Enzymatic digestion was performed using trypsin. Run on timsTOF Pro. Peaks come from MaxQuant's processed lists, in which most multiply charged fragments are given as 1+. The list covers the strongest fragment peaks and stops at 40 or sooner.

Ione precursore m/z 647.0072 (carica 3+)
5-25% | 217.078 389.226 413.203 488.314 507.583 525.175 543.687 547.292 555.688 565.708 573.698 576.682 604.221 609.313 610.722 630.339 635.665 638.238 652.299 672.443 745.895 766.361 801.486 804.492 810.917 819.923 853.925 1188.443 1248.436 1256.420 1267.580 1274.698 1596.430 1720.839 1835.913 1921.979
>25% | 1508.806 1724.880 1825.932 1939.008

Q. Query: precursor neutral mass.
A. 1938.000 Da, found by subtracting 1.00728 from the m/z and multiplying the difference by 3.

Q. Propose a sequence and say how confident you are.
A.
1) LTSEPHTEDKEALVTIR (prob. 99%)

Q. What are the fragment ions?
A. 1724.88 y15; 1939.01 p; 1508.81 y13; 1825.93 y16; 672.44 y6; 609.31 y16+++; 413.20 b4-H2O; 1267.58 b11; 488.31 y4; 745.90 y13-H2O++; 801.49 y7; 1274.70 y11; 810.92 y14-NH3++